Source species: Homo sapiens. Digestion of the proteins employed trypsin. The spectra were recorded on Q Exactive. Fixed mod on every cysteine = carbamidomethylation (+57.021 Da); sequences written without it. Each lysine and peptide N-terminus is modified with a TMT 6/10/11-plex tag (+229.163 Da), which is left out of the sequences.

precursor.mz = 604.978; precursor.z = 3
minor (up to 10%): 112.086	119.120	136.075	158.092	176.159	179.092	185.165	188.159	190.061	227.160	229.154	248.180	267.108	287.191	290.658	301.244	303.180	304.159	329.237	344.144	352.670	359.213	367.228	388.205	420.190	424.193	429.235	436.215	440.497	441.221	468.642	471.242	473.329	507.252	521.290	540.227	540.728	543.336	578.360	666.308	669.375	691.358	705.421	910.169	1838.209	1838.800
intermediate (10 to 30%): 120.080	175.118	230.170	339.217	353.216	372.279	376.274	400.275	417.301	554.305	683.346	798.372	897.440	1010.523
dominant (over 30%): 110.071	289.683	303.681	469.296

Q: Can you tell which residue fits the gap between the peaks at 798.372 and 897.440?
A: The step is 99.068; valine (V) has residue mass 99.068 and matches it.

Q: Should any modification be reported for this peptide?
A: Yes, the peptide bears phosphorylation on S3.

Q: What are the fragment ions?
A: imm. H (110.071), imm. R-NH3 (112.086), y1-NH3 (158.092), y1 (175.118), cleaved tag (230.170), internal HE (267.108), b1 (287.191), b4-H3PO4^2+ (303.681), y2 (304.159), internal VDE (344.144), b4^2+ (352.670), b5-H3PO4^2+ (353.216), a2 (372.279), b2 (400.275), y3-NH3 (424.193), y3 (441.221), b3-H3PO4 (469.296), y4 (554.305), y5 (683.346), b5-H3PO4 (705.421), y6 (798.372), y7 (897.440), y8 (1010.523)

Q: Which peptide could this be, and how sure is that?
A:
#1 GIS(+79.97)HVIVDEIHER | 99%

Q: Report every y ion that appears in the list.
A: y1, y2, y3, y4, y5, y6, y7 and y8.

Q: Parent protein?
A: ATP-dependent RNA helicase A (DHX9, Q08211), residues 504 to 516.

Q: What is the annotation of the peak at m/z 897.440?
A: Ion: y7. m/z: 897.440. Corresponds to the last 7 residues (VDEIHER), charge 1+.